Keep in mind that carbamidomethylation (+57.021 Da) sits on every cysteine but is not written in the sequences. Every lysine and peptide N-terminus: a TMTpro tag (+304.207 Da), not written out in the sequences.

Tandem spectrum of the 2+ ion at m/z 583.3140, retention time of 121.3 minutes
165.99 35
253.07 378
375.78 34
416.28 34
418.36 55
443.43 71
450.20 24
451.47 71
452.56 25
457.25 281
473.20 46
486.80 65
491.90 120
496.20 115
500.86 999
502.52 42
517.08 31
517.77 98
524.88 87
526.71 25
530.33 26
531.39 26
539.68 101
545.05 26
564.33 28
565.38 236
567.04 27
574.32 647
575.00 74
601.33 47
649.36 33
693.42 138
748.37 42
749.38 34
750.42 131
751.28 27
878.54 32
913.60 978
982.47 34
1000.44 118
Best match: LFQGYSF [50%]; else IFQGYSF [50%]
Mass alone cannot separate the I and L versions.
What each peak is under the best match:
| m/z | ion |
|---|---|
| 913.60 | b5 |
| 574.32 | prec-H2O(2+) |
| 253.07 | y2 |
| 565.38 | b2 |
| 693.42 | b3 |
| 750.42 | b4 |
| 1000.44 | b6 |
| 418.36 | b1 |
| 601.33 | y5 |
| 473.20 | y4 |
| 748.37 | y6 |
| 165.99 | y1 |
| 416.28 | y3 |
| 982.47 | b6-H2O |
| 751.28 | b4+i |

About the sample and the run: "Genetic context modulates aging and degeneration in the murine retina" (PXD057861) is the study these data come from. The origin of the sample is Mus musculus. The sample: material: retina; mixed conditions: nine mouse strains at 4, 12 and 18 months, both sexes, plus pooled carrier channel. Digestion protease: trypsin. Spectra were recorded on Orbitrap Eclipse using CID fragmentation. Fragment masses are of low resolution, good to about 0.5 m/z.